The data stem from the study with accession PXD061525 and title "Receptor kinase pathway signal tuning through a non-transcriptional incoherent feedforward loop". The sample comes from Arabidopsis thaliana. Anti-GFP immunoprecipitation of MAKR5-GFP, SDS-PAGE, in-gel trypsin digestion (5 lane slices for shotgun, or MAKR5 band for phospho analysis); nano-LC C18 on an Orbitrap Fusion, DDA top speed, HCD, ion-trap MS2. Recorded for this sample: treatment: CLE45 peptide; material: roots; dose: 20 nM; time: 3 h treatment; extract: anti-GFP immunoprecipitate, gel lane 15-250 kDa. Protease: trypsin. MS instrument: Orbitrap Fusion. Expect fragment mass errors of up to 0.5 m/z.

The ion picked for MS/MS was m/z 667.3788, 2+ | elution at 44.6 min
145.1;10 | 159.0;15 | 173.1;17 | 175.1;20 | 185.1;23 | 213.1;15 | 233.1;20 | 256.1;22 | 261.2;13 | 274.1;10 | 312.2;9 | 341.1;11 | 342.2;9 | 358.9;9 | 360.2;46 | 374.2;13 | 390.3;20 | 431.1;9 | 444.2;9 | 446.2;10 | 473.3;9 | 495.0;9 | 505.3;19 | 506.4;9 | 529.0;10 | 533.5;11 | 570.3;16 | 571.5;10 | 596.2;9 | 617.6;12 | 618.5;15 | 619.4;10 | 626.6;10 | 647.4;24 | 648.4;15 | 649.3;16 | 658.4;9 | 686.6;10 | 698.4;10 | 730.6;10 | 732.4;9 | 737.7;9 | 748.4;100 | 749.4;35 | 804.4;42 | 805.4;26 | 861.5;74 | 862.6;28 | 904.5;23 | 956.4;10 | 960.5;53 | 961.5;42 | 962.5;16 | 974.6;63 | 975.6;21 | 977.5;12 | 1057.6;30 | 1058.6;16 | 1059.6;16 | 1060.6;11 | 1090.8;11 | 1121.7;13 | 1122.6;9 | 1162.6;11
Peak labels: 175.1 [y1]; 185.1 [a2]; 213.1 [b2]; 360.2 [b3]; 446.2 [y4]; 473.3 [b4]; 533.5 [y5]; 647.4 [y6]; 658.4 [precursor-H2O²⁺]; 748.4 [y7]; 749.4 [y7 M+1]; 861.5 [y8]; 862.6 [y8 M+1]; 974.6 [y9]; 975.6 [y9 M+1]; 1121.7 [y10]; 1122.6 [y10 M+1]
Likeliest peptide: LVM[+15.9949]LLTNSASIR
Match confidence: 99%
Molecular formula: C57H104N16O18S; Mass error: -0.4 ppm; Intensity explained: 41%; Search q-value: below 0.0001; Precursor neutral mass: 1332.743 Da